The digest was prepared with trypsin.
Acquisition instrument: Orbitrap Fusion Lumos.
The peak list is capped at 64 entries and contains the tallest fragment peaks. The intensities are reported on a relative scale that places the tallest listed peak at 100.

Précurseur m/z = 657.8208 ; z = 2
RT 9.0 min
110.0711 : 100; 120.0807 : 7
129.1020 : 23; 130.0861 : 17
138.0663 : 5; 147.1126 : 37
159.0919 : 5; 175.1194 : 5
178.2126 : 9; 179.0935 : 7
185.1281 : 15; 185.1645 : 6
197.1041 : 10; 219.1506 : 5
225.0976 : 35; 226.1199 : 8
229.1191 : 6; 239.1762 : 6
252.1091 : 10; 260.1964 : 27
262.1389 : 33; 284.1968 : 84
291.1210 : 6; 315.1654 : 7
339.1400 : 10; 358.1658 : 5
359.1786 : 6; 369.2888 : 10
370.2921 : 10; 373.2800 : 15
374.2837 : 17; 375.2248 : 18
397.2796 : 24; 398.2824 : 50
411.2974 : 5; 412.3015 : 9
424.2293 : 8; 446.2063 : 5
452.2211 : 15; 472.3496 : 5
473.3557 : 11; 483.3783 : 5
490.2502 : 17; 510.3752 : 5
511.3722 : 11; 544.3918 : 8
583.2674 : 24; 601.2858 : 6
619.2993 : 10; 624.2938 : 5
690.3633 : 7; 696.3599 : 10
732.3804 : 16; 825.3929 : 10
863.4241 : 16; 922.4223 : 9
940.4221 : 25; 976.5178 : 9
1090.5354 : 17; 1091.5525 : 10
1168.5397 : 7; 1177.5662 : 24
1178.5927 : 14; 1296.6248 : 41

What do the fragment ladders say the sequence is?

The precursor ion (m/z 657.8208, charge 2+) has a neutral mass of 1313.627 Da.

y series | from C-terminus | start H2O + H+ (19.018):
y1 147.1126: +128.0948 = K
y2 262.1389: +115.0263 = D
y3 375.2248: +113.0859 = L/I
y4 490.2502: +115.0254 = D
y5 619.2993: +129.0491 = E
y6 732.3804: +113.0811 = L/I
y7 863.4241: +131.0437 = M
y8 976.5178: +113.0937 = L/I
From the end of the y ladder to the whole peptide (MH+): 338.12 = a gap of unknown composition

b ions: N-terminus first, starting mass one proton (1.007):
b2 225.0976: +224.0903 = maybe H + S; order not shown
b3 339.1400: +114.0424 = N
b4 452.2211: +113.0811 = L/I
b5 583.2674: +131.0463 = M
b6 696.3599: +113.0925 = L/I
b7 825.3929: +129.0330 = E
b8 940.4221: +115.0292 = D
b10 1168.5397: +228.1176 = maybe D + L/I, or E + V; order not shown
MH+ minus water minus the last b ion: 128.08 = K

What the steps support is [gap 224.0903]NLMLEDLDK; they leave the rest open. Any L could be I.

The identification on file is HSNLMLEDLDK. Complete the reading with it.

HS accounts for the 224.0903 gap (calc. 224.091).
Total: 1313.629 Da calculated, 1313.627 Da from the precursor.

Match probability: 0.99
Peak identities:
mz,ion
147.1126,y1
262.1389,y2
375.2248,y3
490.2502,y4
619.2993,y5
732.3804,y6
863.4241,y7
976.5178,y8
1090.5354,y9
1177.5662,y10
225.0976,b2
339.1400,b3
452.2211,b4
583.2674,b5
696.3599,b6
825.3929,b7
940.4221,b8
1168.5397,b10
129.1020,y1-H2O
130.0861,y1-NH3
601.2858,y5-H2O
922.4223,b8-H2O
197.1041,a2
424.2293,a4
229.1191,internal-DL
315.1654,internal-SNL
446.2063,internal-SNLM
110.0711,Imm-H